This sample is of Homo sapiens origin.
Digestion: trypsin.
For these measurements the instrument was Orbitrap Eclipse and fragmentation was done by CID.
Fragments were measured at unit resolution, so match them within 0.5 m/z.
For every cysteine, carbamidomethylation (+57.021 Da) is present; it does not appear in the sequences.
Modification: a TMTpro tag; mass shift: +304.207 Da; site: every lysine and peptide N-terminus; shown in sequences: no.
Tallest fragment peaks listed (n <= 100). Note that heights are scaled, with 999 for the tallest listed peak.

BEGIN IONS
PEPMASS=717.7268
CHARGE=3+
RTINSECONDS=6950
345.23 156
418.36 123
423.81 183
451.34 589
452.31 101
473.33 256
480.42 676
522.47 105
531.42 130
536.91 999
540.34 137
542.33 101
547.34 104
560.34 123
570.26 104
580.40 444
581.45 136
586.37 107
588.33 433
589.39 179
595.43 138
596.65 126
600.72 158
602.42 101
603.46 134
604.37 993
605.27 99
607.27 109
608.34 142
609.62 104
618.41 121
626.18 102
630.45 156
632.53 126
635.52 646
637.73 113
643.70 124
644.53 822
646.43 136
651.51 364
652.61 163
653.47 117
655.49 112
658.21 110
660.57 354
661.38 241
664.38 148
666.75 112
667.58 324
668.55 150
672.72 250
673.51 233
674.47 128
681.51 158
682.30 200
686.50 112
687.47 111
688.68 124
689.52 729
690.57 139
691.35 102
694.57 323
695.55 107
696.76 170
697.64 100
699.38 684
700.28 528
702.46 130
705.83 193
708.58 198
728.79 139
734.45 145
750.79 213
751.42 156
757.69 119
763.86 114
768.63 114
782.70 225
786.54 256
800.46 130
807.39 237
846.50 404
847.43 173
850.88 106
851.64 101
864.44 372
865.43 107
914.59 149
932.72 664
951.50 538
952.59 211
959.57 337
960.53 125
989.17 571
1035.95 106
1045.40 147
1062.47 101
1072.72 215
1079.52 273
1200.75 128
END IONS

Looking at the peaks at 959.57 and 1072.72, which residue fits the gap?
The gap comes to 113.15. The residue that fits is leucine or isoleucine (L/I), residue mass 113.08.

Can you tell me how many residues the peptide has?
Peptide length = 16 residues.

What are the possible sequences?
1. EGILELLQSFEDQGLR | 0.99

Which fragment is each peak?
345.23: y_3, 473.33: y_4, 588.33: y_5, 864.44: y_7, 951.50: y_8, 1079.52: y_9, 540.34: y_9^2, 604.37: b_3, 846.50: b_5, 959.57: b_6, 1072.72: b_7, 1200.75: b_8, 644.53: b_9^2, 782.70: b_11^2, 932.72: b_14^2, 989.17: b_15^2, 586.37: b_3-H2O, 635.52: b_9-H2O^2, 699.38: y_6-H2O or b_4-H2O, 589.39: y_5 M+1, 605.27: b_3 M+1, 865.43: y_7 M+1, 952.59: y_8 M+1, 960.53: b_6 M+1